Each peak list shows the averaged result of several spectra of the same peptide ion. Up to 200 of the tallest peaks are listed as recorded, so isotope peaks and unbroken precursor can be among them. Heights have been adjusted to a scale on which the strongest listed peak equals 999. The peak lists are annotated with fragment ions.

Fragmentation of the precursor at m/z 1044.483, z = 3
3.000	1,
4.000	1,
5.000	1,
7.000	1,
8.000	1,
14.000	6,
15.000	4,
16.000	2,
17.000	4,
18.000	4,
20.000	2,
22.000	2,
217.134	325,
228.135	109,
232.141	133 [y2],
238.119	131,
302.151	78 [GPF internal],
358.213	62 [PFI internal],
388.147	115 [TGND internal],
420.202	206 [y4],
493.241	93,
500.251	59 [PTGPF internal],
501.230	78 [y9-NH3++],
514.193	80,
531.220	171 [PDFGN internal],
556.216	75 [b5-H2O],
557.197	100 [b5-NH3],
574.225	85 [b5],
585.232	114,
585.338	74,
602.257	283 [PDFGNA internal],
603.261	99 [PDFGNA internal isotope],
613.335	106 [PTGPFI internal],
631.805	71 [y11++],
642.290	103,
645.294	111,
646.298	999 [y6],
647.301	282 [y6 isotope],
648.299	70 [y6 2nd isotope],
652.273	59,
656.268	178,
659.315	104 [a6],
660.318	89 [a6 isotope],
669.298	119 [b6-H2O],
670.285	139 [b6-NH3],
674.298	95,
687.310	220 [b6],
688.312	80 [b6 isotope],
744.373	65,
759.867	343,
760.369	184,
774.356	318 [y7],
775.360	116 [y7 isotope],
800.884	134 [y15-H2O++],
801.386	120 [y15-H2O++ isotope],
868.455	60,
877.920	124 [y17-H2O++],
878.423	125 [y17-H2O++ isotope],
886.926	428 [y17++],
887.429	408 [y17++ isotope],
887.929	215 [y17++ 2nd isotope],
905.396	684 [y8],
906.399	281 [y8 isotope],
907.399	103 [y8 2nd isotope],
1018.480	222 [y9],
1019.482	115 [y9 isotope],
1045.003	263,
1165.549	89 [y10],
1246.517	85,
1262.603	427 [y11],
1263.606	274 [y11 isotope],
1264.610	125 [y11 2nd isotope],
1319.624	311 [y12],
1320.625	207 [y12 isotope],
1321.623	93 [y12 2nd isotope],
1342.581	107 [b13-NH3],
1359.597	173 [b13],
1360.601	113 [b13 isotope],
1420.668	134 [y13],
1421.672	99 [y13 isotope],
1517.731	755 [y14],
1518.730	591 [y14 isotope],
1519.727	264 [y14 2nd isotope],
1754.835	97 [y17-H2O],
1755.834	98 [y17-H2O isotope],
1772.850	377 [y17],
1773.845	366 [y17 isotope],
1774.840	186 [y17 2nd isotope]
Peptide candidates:
  WTGNDIPDFGNAAPGTPTGPFIMQPEGMGR	probable
PTMs: none
Monoisotopic mass: 3130.4277 Da
Bond coverage: 14 of 29
Protein match: Formate dehydrogenase, nitrate-inducible, major subunit (fdnG, P24183)
Position in protein: 805-834

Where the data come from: The specimen is from Escherichia coli. Dissociation method: HCD.